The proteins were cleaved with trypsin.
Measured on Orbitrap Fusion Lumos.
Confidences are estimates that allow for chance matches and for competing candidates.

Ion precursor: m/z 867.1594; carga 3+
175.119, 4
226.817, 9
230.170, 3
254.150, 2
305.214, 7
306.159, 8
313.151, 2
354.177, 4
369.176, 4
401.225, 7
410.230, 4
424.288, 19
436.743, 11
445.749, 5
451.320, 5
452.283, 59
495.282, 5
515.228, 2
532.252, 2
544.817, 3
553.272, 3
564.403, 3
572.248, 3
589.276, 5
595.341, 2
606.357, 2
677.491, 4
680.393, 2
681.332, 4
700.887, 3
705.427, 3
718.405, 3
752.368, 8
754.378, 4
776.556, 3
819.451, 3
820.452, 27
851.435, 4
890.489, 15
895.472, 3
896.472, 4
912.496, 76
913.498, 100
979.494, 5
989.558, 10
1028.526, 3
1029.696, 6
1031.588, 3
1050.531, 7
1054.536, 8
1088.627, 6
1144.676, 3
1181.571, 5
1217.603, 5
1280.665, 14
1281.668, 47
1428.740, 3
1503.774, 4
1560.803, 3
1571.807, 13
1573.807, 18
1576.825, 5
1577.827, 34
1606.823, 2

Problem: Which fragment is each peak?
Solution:
451.320	y1
564.403	y2
677.491	y3
776.556	y4
1029.696	y7
452.283	b1
680.393	b3
1054.536	b7
1217.603	b8
424.288	a1
305.214	whole tag

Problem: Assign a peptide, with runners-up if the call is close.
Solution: (tmtpro)-FLDSTADYPQQPGVVLIK(tmtpro)
How sure: very strong
Probably co-isolated: (tmtpro)-ALNDTAVVTQTMAQVAQSYQR, charge 3, m/z 867.12; its peaks: y1 175.119, y4 553.272, y5 681.332, b4 718.405, y6 752.368, b5 819.451, y7 851.435, b6 890.489, y8 979.494, b7 989.558, y9 1050.531, b8 1088.627, y10 1181.571